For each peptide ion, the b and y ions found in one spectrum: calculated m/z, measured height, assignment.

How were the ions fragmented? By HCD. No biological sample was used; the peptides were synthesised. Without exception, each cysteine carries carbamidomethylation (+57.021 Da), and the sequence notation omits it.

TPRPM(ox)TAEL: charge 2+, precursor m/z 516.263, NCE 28
* 132.10 / 0.50 "y1"
* 199.11 / 0.03 "b2"
* 261.14 / 0.13 "y2"
* 300.15 / 0.10 "b5^2"
* 332.18 / 0.02 "y3"
* 350.68 / 0.54 "b6^2"
* 355.21 / 0.11 "b3"
* 386.19 / 0.37 "b7^2"
* 450.72 / 0.61 "b8^2"
* 452.26 / 0.01 "b4"
* 465.74 / 0.03 "y8^2"
* 599.30 / 0.17 "b5"
* 677.32 / 0.04 "y6"
* 700.34 / 0.40 "b6"
* 771.38 / 1.00 "b7"
* 833.42 / 0.04 "y7"
* 900.42 / 0.93 "b8"
* 930.47 / 0.02 "y8"

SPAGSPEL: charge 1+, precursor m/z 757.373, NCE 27
* 185.09 / 0.07 "b2"
* 256.13 / 0.06 "b3"
* 261.14 / 0.03 "y2"
* 313.15 / 0.11 "b4"
* 358.20 / 1.00 "y3"
* 400.18 / 0.56 "b5"
* 445.23 / 0.12 "y4"
* 497.24 / 0.02 "b6"
* 502.25 / 0.04 "y5"
* 573.29 / 0.02 "y6"
* 626.28 / 0.11 "b7"
* 670.34 / 0.06 "y7"

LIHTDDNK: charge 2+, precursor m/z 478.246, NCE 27
* 147.11 / 0.42 "y1"
* 261.16 / 1.00 "y2"
* 695.34 / 0.55 "b6"
* 809.38 / 0.35 "b7"

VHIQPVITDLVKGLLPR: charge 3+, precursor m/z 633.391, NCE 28
* 175.12 / 0.05 "y1"
* 237.13 / 0.85 "b2"
* 272.17 / 0.06 "y2"
* 337.70 / 0.01 "b6^2"
* 342.23 / 0.09 "y6^2"
* 350.22 / 0.36 "b3"
* 385.26 / 0.05 "y3"
* 391.77 / 0.03 "y7^2"
* 394.24 / 0.01 "b7^2"
* 444.77 / 0.01 "b8^2"
* 448.31 / 0.06 "y8^2"
* 478.28 / 0.23 "b4"
* 498.34 / 0.03 "y4"
* 502.28 / 0.04 "b9^2"
* 505.82 / 0.01 "y9^2"
* 555.36 / 0.32 "y5"
* 558.82 / 0.03 "b10^2"
* 575.33 / 0.01 "b5"
* 612.89 / 0.07 "y11^2"
* 662.42 / 0.03 "y12^2"
* 674.40 / 0.05 "b6"
* 683.46 / 0.20 "y6"
* 700.92 / 0.01 "b13^2"
* 710.95 / 1.00 "y13^2"
* 757.46 / 0.01 "b14^2"
* 774.98 / 0.22 "y14^2"
* 782.52 / 0.08 "y7"
* 787.48 / 0.04 "b7"
* 814.00 / 0.03 "b15^2"
* 831.52 / 0.60 "y15^2"
* 895.61 / 0.04 "y8"
* 900.05 / 0.01 "y16^2"
* 1003.56 / 0.08 "b9"
* 1010.64 / 0.03 "y9"
* 1111.68 / 0.09 "y10"
* 1116.64 / 0.06 "b10"
* 1215.71 / 0.06 "b11"
* 1224.77 / 0.04 "y11"
* 1323.84 / 0.01 "y12"
* 1420.89 / 0.09 "y13"

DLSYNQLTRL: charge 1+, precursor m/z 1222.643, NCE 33
* 229.12 / 0.05 "b2"
* 288.20 / 0.05 "y2"
* 316.15 / 0.12 "b3"
* 389.25 / 0.07 "y3"
* 479.21 / 0.03 "b4"
* 502.33 / 0.07 "y4"
* 593.26 / 0.11 "b5"
* 630.39 / 0.08 "y5"
* 721.32 / 0.20 "b6"
* 744.44 / 0.05 "y6"
* 834.40 / 0.10 "b7"
* 907.50 / 0.05 "y7"
* 935.45 / 0.03 "b8"
* 994.53 / 0.20 "y8"
* 1091.55 / 0.16 "b9"
* 1107.62 / 1.00 "y9"

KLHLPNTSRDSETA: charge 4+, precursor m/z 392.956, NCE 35
* 127.09 / 0.05 "b3^3"
* 190.13 / 0.07 "b3^2"
* 191.10 / 0.37 "y2"
* 197.13 / 0.04 "b5^3"
* 242.19 / 0.17 "b2"
* 246.67 / 0.06 "b4^2"
* 295.19 / 0.08 "b5^2"
* 352.22 / 0.10 "b6^2"
* 379.25 / 1.00 "b3"
* 388.22 / 0.19 "b10^3"
* 402.74 / 0.04 "b7^2"
* 417.23 / 0.20 "b11^3"
* 524.31 / 0.44 "b9^2"
* 581.82 / 0.14 "b10^2"
* 625.34 / 0.22 "b11^2"
* 678.31 / 0.03 "y6"
* 689.86 / 0.30 "b12^2"

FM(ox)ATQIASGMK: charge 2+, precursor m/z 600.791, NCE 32
* 147.11 / 0.24 "y1"
* 278.15 / 0.06 "y2"
* 295.11 / 0.28 "b2"
* 335.17 / 0.09 "y3"
* 366.15 / 0.12 "b3"
* 422.21 / 0.25 "y4"
* 493.24 / 0.32 "y5"
* 595.25 / 0.02 "b5"
* 606.33 / 0.21 "y6"
* 734.39 / 0.15 "y7"
* 835.43 / 0.38 "y8"
* 906.47 / 1.00 "y9"
* 1053.51 / 0.04 "y10"

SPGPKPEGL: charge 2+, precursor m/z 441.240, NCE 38
* 132.10 / 0.94 "y1"
* 185.09 / 0.39 "b2"
* 189.12 / 0.31 "y2"
* 242.11 / 0.16 "b3"
* 320.69 / 0.06 "y6^2"
* 339.17 / 0.05 "b4"
* 397.72 / 0.13 "y8^2"
* 415.22 / 1.00 "y4"
* 467.26 / 0.07 "b5"
* 543.31 / 0.15 "y5"
* 640.37 / 0.20 "y6"
* 693.36 / 0.05 "b7"
* 697.39 / 0.44 "y7"
* 750.38 / 0.09 "b8"
* 794.44 / 0.04 "y8"

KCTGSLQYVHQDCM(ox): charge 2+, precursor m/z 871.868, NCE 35
* 166.05 / 0.54 "y1"
* 289.13 / 0.54 "b2"
* 326.08 / 0.59 "y2"
* 388.19 / 0.03 "b7^2"
* 390.18 / 0.14 "b3"
* 441.11 / 0.14 "y3"
* 447.20 / 0.07 "b4"
* 534.23 / 0.10 "b5"
* 569.17 / 0.21 "y4"
* 587.79 / 0.14 "b10^2"
* 605.26 / 0.04 "y9^2"
* 647.32 / 0.16 "b6"
* 651.82 / 0.15 "b11^2"
* 706.23 / 1.00 "y5"
* 709.33 / 0.29 "b12^2"
* 775.38 / 0.32 "b7"
* 789.35 / 0.12 "b13^2"
* 805.30 / 0.22 "y6"
* 938.44 / 0.19 "b8"
* 968.36 / 0.18 "y7"
* 1037.51 / 0.32 "b9"
* 1096.42 / 0.05 "y8"
* 1174.57 / 0.26 "b10"
* 1209.50 / 0.04 "y9"
* 1302.63 / 0.04 "b11"
* 1353.56 / 0.05 "y11"
* 1454.60 / 0.05 "y12"

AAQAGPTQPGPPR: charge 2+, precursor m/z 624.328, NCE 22
* 143.08 / 0.08 "b2"
* 175.12 / 0.01 "y1"
* 271.14 / 0.61 "b3"
* 272.17 / 0.02 "y2"
* 342.18 / 0.53 "b4"
* 369.22 / 0.11 "y3"
* 399.20 / 0.48 "b5"
* 425.23 / 0.04 "y8^2"
* 426.25 / 0.03 "y4"
* 453.74 / 0.06 "y9^2"
* 489.26 / 0.08 "y10^2"
* 496.25 / 0.01 "b6"
* 523.30 / 1.00 "y5"
* 553.29 / 0.61 "y11^2"
* 588.81 / 0.09 "y12^2"
* 597.30 / 0.05 "b7"
* 651.36 / 0.09 "y6"
* 725.36 / 0.41 "b8"
* 752.40 / 0.02 "y7"
* 822.41 / 0.01 "b9"
* 849.46 / 0.79 "y8"
* 879.43 / 0.06 "b10"
* 906.48 / 0.84 "y9"
* 976.48 / 0.01 "b11"
* 977.52 / 0.49 "y10"
* 1073.54 / 0.01 "b12"
* 1105.57 / 0.01 "y11"

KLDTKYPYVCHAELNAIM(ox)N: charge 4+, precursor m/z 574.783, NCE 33
* 133.06 / 1.00 "y1"
* 242.19 / 0.03 "b2"
* 280.10 / 0.67 "y2"
* 293.68 / 0.01 "b5^2"
* 357.21 / 0.11 "b3"
* 375.21 / 0.07 "b6^2"
* 393.18 / 0.01 "y3"
* 423.74 / 0.03 "b7^2"
* 458.26 / 0.04 "b4"
* 469.24 / 0.03 "b11^3"
* 492.91 / 0.02 "b12^3"
* 505.27 / 0.03 "b8^2"
* 535.93 / 0.22 "b13^3"
* 573.62 / 0.16 "b14^3"
* 578.26 / 0.07 "y5"
* 586.36 / 0.13 "b5"
* 611.64 / 0.65 "b15^3"
* 634.82 / 0.02 "b10^2"
* 635.32 / 0.35 "b16^3"
* 703.35 / 0.06 "b11^2"
* 738.87 / 0.08 "b12^2"
* 749.42 / 0.09 "b6"
* 803.39 / 0.17 "b13^2"
* 859.93 / 0.15 "b14^2"
* 916.95 / 0.32 "b15^2"
* 952.47 / 0.39 "b16^2"
* 970.46 / 0.01 "y16^2"
* 1009.01 / 0.04 "b17^2"
* 1009.54 / 0.04 "b8"
* 1084.51 / 0.02 "y18^2"
* 1108.60 / 0.01 "b9"
* 1268.63 / 0.01 "b10"